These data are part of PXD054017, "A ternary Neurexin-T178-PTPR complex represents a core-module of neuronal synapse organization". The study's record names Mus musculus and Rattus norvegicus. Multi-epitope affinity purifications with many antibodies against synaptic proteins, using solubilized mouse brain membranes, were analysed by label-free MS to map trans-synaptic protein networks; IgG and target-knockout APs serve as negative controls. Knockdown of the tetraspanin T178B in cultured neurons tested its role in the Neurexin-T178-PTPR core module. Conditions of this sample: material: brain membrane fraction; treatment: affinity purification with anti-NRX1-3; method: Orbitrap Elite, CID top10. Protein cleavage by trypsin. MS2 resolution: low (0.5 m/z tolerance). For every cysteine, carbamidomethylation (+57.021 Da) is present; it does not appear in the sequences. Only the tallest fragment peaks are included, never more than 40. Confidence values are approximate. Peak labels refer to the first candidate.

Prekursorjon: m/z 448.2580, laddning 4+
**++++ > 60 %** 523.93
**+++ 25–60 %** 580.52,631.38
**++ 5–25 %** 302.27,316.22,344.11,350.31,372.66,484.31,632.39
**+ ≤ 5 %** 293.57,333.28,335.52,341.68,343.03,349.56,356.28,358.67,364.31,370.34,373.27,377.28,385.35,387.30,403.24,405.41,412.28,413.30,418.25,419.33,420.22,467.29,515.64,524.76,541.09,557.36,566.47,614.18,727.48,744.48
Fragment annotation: 523.93 [y8++]; 580.52 [y9++]; 484.31 [b4]; 631.38 [b5]; 316.22 [b5++]; 744.48 [b6]; 467.29 [b4-NH3]; 632.39 [b5 13C]
Sequence: KLQNFLYNVLERPR
Confidence: 99%
Not ruled out: none
Cleavages seen: 3 of 13
Observed mass: 1789.003 Da
Residues whose order the peaks leave open: K1-N4, Y7-R14